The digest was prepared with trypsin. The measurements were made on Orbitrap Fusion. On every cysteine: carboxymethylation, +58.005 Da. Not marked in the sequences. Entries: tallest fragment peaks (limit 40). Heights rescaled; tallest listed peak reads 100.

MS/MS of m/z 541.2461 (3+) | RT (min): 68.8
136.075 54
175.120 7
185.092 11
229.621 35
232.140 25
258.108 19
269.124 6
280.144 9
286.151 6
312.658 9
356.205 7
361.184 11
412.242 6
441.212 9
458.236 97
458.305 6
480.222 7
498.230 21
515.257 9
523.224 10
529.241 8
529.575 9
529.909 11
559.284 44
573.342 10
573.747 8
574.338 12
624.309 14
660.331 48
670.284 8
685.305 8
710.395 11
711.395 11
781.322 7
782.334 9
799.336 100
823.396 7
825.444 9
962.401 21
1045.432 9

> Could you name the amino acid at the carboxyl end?
It is arginine (R).

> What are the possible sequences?
#1 ERPDWDYTTPEGR	high, 99%

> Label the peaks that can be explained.
Imm-Y 136.08, y1+ 175.12, y4++ 229.62, y2+ 232.14, b2-NH3+ 269.12, y5++ 280.14, b2+ 286.15, y3+ 361.18, y4-NH3+ 441.21, y4+ 458.24, b4-H2O+ 480.22, b4+ 498.23, b8-H2O++ 523.22, y5+ 559.28, b9-H2O++ 573.75, y6+ 660.33, b6-H2O+ 781.32, b6+ 799.34, y7+ 823.40, b7+ 962.40, b8-H2O+ 1045.43

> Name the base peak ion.
The signal at m/z 799.336 is annotated b6+: the first 6 residues (ERPDWD), charge 1+.

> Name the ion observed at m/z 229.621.
That's y4++ at m/z 229.621, in other words the last 4 residues (PEGR), charge 2+.

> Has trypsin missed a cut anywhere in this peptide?
No, none.

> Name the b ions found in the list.
b2, b4, b6 and b7.